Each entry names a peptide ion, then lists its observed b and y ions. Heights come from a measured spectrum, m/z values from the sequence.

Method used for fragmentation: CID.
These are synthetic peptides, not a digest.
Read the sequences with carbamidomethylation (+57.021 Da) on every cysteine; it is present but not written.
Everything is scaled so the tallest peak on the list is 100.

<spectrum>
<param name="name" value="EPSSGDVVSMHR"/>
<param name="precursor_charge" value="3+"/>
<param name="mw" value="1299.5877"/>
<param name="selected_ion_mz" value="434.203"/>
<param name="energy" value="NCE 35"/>
<mz>156.593 175.119 227.103 265.629 312.178 314.135 315.163 364.697 422.211 443.218 450.721 458.188 494.237 530.250 537.753 573.215 629.319 672.284 728.387 771.352 858.384 900.436</mz>
<intensity>1 1 1 3 1 1 1 6 100 1 42 1 26 1 56 1 1 1 1 1 1 1</intensity>
<ion>"y2^2+" "y1" "b2" "y4^2+" "y2" "b3" "y5^2+" "y6^2+" "y7^2+" "y3" "y8^2+" "b5" "y9^2+" "y4" "y10^2+" "b6" "y5" "b7" "y6" "b8" "b9" "y8"</ion>
</spectrum>

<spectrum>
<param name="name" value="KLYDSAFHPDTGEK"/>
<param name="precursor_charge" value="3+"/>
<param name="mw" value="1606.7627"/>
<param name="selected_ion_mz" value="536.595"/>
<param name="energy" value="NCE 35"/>
<mz>167.092 203.128 217.616 242.186 275.129 276.155 304.158 323.656 333.177 392.185 405.250 413.211 434.225 465.719 481.740 501.238 520.277 530.267 544.754 549.251 587.780 602.267 607.309 638.304 646.304 666.815 678.346 683.799 731.336 740.341 783.363 825.414 930.432 962.473 1001.469 1088.501 1174.553 1203.528 1366.591</mz>
<intensity>1 1 1 2 1 1 1 7 1 8 1 1 26 4 17 2 10 1 14 2 12 10 1 1 64 2 3 79 21 100 8 16 4 5 1 1 1 1 1</intensity>
<ion>"y3^2+" "b3^2+" "y4^2+" "b2" "y5^2+" "y2" "b5^2+" "y6^2+" "y3" "y7^2+" "b3" "b7^2+" "y4" "y8^2+" "b8^2+" "y9^2+" "b4" "b9^2+" "y10^2+" "y5" "b10^2+" "y11^2+" "b5" "b11^2+" "y6" "b12^2+" "b6" "y12^2+" "b13^2+" "y13^2+" "y7" "b7" "y8" "b8" "y9" "y10" "b10" "y11" "y12"</ion>
</spectrum>

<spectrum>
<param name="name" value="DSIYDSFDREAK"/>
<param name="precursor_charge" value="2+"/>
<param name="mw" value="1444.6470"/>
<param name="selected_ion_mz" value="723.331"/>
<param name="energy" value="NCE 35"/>
<mz>218.150 316.150 347.193 426.714 479.214 484.228 503.294 550.238 565.759 594.241 614.759 618.321 622.301 650.278 665.817 681.273 765.389 828.341 852.421 943.368 967.448 1099.469 1130.511 1228.512 1243.595 1299.549</mz>
<intensity>8 8 1 4 7 3 48 2 32 10 1 14 16 2 100 5 10 2 71 10 36 6 29 41 1 22</intensity>
<ion>"y2" "b3" "y3" "y7^2+" "b4" "y8^2+" "y4" "b9^2+" "y9^2+" "b5" "b10^2+" "y5" "y10^2+" "b11^2+" "y11^2+" "b6" "y6" "b7" "y7" "b8" "y8" "b9" "y9" "b10" "y10" "b11"</ion>
</spectrum>